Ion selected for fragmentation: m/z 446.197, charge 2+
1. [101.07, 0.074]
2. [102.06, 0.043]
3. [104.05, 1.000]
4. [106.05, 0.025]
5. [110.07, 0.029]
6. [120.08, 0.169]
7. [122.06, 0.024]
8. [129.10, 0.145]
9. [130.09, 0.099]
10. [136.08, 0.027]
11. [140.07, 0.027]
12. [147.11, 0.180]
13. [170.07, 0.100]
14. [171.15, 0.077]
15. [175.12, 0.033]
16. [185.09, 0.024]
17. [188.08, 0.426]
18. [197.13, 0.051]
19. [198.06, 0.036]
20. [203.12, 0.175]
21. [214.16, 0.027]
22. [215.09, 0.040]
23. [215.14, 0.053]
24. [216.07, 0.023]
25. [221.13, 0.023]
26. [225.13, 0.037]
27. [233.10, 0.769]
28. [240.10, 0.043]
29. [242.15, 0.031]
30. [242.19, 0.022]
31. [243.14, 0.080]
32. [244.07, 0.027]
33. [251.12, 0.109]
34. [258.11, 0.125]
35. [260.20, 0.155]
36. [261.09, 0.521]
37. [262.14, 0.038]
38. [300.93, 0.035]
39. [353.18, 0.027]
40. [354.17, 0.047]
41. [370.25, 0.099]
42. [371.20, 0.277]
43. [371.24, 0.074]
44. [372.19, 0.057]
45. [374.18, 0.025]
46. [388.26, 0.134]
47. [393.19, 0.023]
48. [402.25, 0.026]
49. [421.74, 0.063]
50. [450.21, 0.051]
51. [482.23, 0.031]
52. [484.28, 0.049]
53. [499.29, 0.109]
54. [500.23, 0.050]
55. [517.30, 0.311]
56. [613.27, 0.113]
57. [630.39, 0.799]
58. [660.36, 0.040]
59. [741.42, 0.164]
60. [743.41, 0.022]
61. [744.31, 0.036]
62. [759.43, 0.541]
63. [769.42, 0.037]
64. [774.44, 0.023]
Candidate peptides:
1. FMYGMDK	99%
Explained intensity: 24%
Bonds covered: 6 of 6
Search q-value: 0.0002
Observed mass: 890.379 Da
Stretches of unproven order: none
Peak assignments:
- 104.05: immonium M
- 120.08: immonium F
- 129.10: y1-H2O
- 130.09: y1-NH3
- 136.08: immonium Y
- 147.11: y1
- 251.12: a2
- 262.14: y2
- 393.19: y3
- 450.21: y4
- 613.27: y5
- 744.31: y6
Likely also present: MEIEQLK/2 at m/z 445.74, with y2 260.20, b2 261.09, b3 374.18, y3 388.26, y4 517.30, y5 630.39, y6 759.43

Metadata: Conditions of this sample: material: bacterial cells; medium: meat simulation medium; time: exponential growth phase. Peptides were generated by digestion with trypsin. The instrument was Q Exactive HF-X, and the fragmentation method was HCD.